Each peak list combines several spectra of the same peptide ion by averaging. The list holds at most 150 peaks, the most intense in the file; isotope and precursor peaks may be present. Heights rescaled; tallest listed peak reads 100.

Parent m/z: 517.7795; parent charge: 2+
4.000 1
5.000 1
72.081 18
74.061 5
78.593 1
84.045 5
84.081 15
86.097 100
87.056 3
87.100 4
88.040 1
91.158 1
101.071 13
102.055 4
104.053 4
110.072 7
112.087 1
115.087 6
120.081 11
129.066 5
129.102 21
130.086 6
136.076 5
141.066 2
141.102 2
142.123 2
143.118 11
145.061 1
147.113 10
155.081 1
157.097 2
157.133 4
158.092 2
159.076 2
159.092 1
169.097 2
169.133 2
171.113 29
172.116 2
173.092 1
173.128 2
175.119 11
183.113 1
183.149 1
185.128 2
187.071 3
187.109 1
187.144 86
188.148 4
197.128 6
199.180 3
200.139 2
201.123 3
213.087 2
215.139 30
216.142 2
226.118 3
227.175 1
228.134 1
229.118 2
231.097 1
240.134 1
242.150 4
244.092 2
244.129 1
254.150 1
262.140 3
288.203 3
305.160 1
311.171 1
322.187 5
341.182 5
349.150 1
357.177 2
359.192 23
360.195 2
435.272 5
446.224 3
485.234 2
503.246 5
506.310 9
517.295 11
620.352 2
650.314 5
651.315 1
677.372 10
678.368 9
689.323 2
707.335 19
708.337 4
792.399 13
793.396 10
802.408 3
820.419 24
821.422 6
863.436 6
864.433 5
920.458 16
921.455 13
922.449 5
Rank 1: TIIGFGSPN[Deamidated]K
Confidence: 0.99
Other candidates: -
Modifications: deamidation on N9; Formula: C47H75N11O15; Theoretical neutral mass: 1033.5444 Da; Matched intensity: 63%; Protein match: Transketolase 1 (tktA, P27302); Protein positions: 245-254; Species: Escherichia coli; Order not shown by the fragments: T1-I2
Peak assignments: 74.061 [a1], 84.081 [imm(K-NH3)], 86.097 [imm(L/I)], 87.100 [imm(L/I) isotope], 120.081 [imm(F)], 129.102 [y1-H2O], 130.086 [y1-NH3], 143.118 [internal IG-CO], 145.061 [internal GS], 147.113 [y1], 171.113 [internal IG], 172.116 [internal IG isotope], 187.144 [a2], 188.148 [a2 isotope], 197.128 [b2-H2O], 199.180 [internal II-CO], 213.087 [internal PN[Deamidated]], 215.139 [b2], 216.142 [b2 isotope], 227.175 [internal II], 244.129 [y2-H2O], 262.140 [y2], 341.182 [y3-H2O], 349.150 [internal GFGS], 359.192 [y3], 360.195 [y3 isotope], 446.224 [y4], 485.234 [y5-H2O], 503.246 [y5], 650.314 [y6], 651.315 [y6 isotope], 689.323 [y7-H2O], 707.335 [y7], 708.337 [y7 isotope], 802.408 [y8-H2O], 820.419 [y8], 821.422 [y8 isotope]

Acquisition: Derived from Escherichia coli. The fragments were produced by HCD.